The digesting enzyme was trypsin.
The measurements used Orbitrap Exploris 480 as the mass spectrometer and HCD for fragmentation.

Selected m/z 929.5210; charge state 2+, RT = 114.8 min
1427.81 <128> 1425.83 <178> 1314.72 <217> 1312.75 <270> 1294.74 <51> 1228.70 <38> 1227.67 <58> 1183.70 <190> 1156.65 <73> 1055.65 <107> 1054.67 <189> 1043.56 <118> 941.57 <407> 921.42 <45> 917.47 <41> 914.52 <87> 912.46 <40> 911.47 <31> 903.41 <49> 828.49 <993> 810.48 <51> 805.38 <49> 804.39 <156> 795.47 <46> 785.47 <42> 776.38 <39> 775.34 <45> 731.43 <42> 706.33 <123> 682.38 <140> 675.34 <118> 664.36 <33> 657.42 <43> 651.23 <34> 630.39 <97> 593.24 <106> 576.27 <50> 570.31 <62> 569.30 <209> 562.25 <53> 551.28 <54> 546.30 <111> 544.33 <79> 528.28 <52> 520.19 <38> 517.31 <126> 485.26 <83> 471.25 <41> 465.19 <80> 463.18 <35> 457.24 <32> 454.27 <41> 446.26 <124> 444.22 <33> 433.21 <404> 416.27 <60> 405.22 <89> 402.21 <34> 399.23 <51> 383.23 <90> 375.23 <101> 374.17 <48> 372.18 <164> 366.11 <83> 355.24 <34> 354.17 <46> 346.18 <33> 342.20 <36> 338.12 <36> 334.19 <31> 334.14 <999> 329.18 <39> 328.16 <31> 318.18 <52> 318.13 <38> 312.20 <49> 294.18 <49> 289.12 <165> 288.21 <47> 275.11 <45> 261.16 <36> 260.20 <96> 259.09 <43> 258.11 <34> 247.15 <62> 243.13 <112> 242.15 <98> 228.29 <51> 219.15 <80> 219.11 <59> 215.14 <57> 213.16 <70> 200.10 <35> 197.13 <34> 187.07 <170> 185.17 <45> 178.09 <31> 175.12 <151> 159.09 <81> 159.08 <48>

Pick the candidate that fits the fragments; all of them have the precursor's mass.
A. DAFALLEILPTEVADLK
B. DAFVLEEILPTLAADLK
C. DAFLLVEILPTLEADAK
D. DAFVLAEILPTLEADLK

DAFVLEEILPTLAADLK, choice B. The matched b and y ions number 6 for A, 18 for B, 2 for C and 9 for D.

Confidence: confident, 99%
Peak labels:
* 260.20 = y2
* 375.23 = y3
* 446.26 = y4
* 517.31 = y5
* 630.39 = y6
* 731.43 = y7
* 828.49 = y8
* 941.57 = y9
* 1183.70 = y11
* 1312.75 = y12
* 1425.83 = y13
* 187.07 = b2
* 334.14 = b3
* 433.21 = b4
* 546.30 = b5
* 675.34 = b6
* 804.39 = b7
* 917.47 = b8
* 810.48 = y8-H2O
* 1294.74 = y12-H2O
* 528.28 = b5-H2O
* 159.08 = a2
* 405.22 = a4
* 185.17 = int(VL-CO)
* 197.13 = int(TL-H2O)
* 213.16 = int(VL)
* 215.14 = int(TL)
* 219.11 = int(AF)
* 219.15 = int(FV-CO)
* 243.13 = int(LE)
* 247.15 = int(FV)
* 258.11 = int(AAD)
* 259.09 = int(EE)
* 294.18 = int(LPT-H2O)
* 312.20 = int(LPT)
* 318.18 = int(AFV)
* 342.20 = int(VLE)
* 354.17 = int(LEE-H2O)
* 372.18 = int(LEE)
* 383.23 = int(PTLA)
* 454.27 = int(PTLAA)
* 471.25 = int(VLEE)
* 485.26 = int(LEEI)
* 569.30 = int(PTLAAD)